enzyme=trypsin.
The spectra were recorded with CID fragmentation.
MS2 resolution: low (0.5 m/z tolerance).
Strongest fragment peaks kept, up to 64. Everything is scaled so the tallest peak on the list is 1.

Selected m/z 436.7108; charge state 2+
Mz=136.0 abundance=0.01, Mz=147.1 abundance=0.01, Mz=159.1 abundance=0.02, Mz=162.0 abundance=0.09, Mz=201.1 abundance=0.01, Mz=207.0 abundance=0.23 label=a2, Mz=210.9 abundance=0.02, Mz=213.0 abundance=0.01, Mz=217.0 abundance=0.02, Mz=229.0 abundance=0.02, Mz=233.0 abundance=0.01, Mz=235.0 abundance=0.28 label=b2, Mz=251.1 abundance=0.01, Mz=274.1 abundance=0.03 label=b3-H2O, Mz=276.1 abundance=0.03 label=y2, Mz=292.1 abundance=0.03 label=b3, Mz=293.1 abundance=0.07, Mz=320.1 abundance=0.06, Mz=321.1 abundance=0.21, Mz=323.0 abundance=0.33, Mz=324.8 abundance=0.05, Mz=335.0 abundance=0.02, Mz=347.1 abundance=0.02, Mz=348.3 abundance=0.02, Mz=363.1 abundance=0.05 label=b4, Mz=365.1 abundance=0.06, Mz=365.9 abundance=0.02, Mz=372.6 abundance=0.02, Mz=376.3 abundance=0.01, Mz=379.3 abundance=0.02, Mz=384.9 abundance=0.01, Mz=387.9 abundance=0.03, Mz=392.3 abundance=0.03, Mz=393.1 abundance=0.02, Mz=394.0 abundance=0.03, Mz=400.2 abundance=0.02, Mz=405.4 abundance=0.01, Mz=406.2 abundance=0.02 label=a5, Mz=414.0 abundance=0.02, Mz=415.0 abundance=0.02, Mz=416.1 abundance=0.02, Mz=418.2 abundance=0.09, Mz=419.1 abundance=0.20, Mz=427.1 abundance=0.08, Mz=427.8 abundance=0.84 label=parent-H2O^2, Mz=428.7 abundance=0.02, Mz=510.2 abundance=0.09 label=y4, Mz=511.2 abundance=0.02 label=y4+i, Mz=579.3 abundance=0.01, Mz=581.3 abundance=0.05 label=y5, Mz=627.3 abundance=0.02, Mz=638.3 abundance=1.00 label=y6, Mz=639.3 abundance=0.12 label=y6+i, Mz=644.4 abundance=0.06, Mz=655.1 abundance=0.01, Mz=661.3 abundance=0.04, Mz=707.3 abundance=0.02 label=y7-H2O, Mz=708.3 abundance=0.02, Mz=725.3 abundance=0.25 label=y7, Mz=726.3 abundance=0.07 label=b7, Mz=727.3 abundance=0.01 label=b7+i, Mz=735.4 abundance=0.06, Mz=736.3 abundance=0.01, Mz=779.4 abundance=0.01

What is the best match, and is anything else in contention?
FSGAAYEK
Est. probability: 99%

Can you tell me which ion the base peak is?
The peak at m/z 638.3 is y6: the last 6 residues (GAAYEK), charge 1+.

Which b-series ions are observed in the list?
b2, b3, b4 and b7.

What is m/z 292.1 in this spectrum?
The peak at m/z 292.1 comes from b3, that is, the first 3 residues (FSG), charge 1+.